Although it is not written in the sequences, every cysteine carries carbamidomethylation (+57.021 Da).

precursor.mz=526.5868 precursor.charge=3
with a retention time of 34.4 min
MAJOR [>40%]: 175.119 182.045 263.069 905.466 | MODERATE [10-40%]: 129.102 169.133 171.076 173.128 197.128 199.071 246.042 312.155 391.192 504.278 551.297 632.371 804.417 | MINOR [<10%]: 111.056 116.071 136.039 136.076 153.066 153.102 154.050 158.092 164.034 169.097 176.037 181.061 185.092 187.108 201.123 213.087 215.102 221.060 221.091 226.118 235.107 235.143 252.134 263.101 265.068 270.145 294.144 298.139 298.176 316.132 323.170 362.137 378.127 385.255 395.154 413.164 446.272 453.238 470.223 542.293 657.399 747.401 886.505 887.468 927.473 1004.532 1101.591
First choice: DM[Oxidation]VDPVTGDKLTDR (high)
PTMs: oxidation on M2 | Elemental formula: C64H108N18O26S | Calculated mass: 1576.7403 Da | Explained intensity: 44% | Bonds covered: 11 of 13 | Organism: Homo sapiens | Measured neutral mass: 1576.739 Da
Labelled peaks:
* 158.092 = y1-17
* 175.119 = y1
* 199.071 = b2-64
* 263.069 = b2
* 298.139 = b3-64
* 298.176 = internal PVT
* 312.155 = internal VDP
* 362.137 = b3
* 391.192 = y3
* 413.164 = b4-64
* 453.238 = y8(2+)
* 470.223 = internal PVTGD
* 504.278 = y4
* 542.293 = y10-18(2+)
* 551.297 = y10(2+)
* 632.371 = y5
* 747.401 = y6
* 804.417 = y7
* 905.466 = y8
* 1004.532 = y9
* 1101.591 = y10

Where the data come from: Sample: Homo sapiens. Proteins were proteolysed with trypsin. Fragmentation type: HCD.